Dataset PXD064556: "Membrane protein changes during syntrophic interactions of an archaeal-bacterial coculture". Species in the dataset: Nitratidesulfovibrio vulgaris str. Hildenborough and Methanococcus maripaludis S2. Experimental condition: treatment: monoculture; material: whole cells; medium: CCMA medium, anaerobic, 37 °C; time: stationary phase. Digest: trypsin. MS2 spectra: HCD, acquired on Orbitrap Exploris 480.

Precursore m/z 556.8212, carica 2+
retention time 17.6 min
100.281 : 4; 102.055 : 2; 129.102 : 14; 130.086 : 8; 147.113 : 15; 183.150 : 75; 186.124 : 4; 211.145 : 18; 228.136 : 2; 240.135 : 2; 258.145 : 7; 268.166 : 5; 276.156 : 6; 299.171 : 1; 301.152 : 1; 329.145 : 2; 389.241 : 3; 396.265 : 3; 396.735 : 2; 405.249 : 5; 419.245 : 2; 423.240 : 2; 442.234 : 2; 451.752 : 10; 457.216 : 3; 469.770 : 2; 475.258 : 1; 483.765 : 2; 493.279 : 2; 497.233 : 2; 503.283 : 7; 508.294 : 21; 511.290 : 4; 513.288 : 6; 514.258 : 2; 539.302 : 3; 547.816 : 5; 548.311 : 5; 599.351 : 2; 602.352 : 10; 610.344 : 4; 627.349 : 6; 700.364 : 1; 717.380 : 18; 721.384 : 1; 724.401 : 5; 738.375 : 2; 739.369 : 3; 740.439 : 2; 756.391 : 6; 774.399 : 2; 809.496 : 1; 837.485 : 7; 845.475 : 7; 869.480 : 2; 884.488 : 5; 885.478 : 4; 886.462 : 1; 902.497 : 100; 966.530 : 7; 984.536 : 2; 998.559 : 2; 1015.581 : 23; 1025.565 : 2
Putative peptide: PIGKDVNLEK, secure, 99%
Chemical formula: C49H85N13O16
Theoretical neutral mass: 1111.6237 Da
Bond coverage: 9 of 9
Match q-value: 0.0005
Source protein: CDC48 cell division cycle protein family member (MMP0176, Q6M0U2)
Taxon: Methanococcus maripaludis
Precursor neutral mass: 1111.628 Da
Cleavage: one end was not made by the enzyme
Residues the ladder does not order: none
Marked peaks:
102.055	immonium E
129.102	y1-H2O
130.086	y1-NH3
147.113	y1
183.150	a2
186.124	internal GK
211.145	b2
228.136	internal NL
258.145	y2-H2O
268.166	b3
276.156	y2
301.152	internal GKD
329.145	internal DVN
389.241	y3
396.265	b4
419.245	b8++
423.240	y7++
442.234	internal DVNL
451.752	y8++
475.258	b9-NH3++
483.765	b9++
493.279	b5-H2O
503.283	y4
508.294	y9++
511.290	b5
547.816	precursor-H2O++
548.311	precursor-NH3++
602.352	y5
717.380	y6
724.401	b7
809.496	a8
837.485	b8
845.475	y7
884.488	y8-H2O
885.478	y8-NH3
902.497	y8
966.530	b9
998.559	y9-NH3
1015.581	y9